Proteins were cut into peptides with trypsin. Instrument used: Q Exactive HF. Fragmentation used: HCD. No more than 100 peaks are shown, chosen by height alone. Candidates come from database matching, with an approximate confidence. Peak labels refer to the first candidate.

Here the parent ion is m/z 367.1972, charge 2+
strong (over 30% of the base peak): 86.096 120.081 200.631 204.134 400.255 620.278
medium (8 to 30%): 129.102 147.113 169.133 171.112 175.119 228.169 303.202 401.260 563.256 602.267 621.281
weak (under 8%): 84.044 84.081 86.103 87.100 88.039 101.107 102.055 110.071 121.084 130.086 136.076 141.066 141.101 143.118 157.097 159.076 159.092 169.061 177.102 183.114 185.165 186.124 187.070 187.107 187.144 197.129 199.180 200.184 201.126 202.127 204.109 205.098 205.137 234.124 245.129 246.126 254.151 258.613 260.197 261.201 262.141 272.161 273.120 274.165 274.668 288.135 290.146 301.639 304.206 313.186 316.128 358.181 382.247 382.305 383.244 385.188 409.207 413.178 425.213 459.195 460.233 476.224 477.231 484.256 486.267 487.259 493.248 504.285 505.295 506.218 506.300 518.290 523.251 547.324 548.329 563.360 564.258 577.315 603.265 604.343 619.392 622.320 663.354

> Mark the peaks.
y1	147.113
y2	204.134
y3	303.202
y4	400.255
y4++	200.631
y5	547.324
y5++	274.165
y6	604.343
b2	187.070
y1-H2O	129.102
y1-NH3	130.086
y2-H2O	186.124
y2-NH3	187.107
y4-H2O	382.247
b2-H2O	169.061
b3-H2O	316.128
b4-H2O	413.178
a1	102.055
a2	159.076
internal-VG	157.097
internal-PV-CO	169.133
internal-GF-CO	177.102
internal-PV	197.129
internal-GF	205.098
internal-FP	245.129
internal-PVG	254.151
imm(E-H2O)	84.044
imm(K-NH3)	84.081
imm(K)	101.107
imm(F)	120.081
imm(F) iso1	121.084
y2 iso1	205.137
y5++ iso1	274.668
y3 iso1	304.206
y4 iso1	401.260
y5 iso1	548.329

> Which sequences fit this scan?
EGFPVGK, probability 99%

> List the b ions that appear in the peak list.
b2.

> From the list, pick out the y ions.
y1, y2, y3, y4, y5 and y6.